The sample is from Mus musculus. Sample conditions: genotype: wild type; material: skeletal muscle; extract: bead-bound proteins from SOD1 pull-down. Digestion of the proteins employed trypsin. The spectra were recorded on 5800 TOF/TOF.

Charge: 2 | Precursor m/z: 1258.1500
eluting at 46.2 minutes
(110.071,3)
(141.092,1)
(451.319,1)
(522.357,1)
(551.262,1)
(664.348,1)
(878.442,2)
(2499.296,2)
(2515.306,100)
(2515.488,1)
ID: LGEHNIDVLEGNEQFINAAK(+304.21)
Match probability: 90%
Chemical formula: C103[13C]7H175N30[15N]O36
Error: -6.6 ppm
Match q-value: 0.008
Source protein: Trypsin (P00761)
Residues: 58-77
Residues the ladder does not order: L1-N5, D7-V8, L9-A18
Fragment annotation: 451.319 (y1+ +K(+304.21)); 522.357 (y2+ +A); 551.262 (b5+); 664.348 (b6+ +I); 878.442 (b8+ +DV); 110.071 (H immonium)